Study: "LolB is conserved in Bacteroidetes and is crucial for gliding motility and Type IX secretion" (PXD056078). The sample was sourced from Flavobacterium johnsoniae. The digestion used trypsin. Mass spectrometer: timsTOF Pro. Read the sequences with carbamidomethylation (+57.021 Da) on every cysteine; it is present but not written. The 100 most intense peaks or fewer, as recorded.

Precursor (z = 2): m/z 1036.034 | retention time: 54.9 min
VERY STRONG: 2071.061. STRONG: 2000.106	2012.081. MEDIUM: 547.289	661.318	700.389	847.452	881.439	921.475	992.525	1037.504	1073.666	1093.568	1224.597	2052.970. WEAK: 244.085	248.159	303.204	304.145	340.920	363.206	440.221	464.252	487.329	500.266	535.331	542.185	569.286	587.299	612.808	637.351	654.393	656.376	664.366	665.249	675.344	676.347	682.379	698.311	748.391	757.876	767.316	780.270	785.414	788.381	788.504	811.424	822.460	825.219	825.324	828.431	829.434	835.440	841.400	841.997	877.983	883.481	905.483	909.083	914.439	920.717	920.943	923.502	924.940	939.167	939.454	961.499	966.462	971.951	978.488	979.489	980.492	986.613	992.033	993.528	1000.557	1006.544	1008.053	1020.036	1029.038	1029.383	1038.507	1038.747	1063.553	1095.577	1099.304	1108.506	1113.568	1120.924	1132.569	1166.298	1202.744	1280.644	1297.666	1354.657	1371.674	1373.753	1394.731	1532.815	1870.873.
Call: VLTGESLFMTAFLNQGNTK
Reliability: secure, 99%
Modifications: none
Molecular formula: C92H147N23O29S
Calculated mass: 2070.0456 Da
Bonds covered: 11 of 18
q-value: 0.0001
Residues the ladder does not order: V1-E5, Q15-N17, T18-K19
Fragment ions:
  248.16 y2
  500.27 b5
  547.29 y5
  569.29 b6-H2O
  587.30 b6
  612.81 y11++
  661.32 y6
  682.38 b7-H2O
  700.39 b7
  847.45 b8
  920.94 y17-H2O++
  921.48 y8
  978.49 b9
  992.53 y9
  993.53 y9 iso1
  1093.57 y10
  1132.57 b11-H2O
  1224.60 y11
  1297.67 b12
  1354.66 y12-NH3
  1371.67 y12